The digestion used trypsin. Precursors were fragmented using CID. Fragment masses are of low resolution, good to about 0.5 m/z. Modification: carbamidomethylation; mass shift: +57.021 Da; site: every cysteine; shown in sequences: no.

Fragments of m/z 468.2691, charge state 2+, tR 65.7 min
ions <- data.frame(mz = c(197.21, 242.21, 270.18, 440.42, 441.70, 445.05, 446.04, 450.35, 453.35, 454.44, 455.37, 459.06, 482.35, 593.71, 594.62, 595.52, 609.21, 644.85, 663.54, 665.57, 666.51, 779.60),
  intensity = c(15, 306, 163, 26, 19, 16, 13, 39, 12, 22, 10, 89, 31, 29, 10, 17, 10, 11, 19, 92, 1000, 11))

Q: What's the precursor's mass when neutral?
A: With 1.00728 as the proton mass, (m/z − 1.00728) × 2 = 934.524 Da.

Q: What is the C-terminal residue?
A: Arginine, written R.

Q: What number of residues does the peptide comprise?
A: Its length is 9 residues.

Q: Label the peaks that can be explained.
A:
666.51 → y6
270.18 → b3
459.06 → precursor-H2O 2+
482.35 → y4
454.44 → b5

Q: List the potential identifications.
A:
1. VGIALYGSR: 0.95

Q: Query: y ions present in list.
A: y4 and y6.

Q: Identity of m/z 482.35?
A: m/z: 482.35 | Ion: y4 | Description: the last 4 residues (YGSR), charge 1+

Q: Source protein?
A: Alanine racemase 2 (alr2, P63482), residues 214 to 222.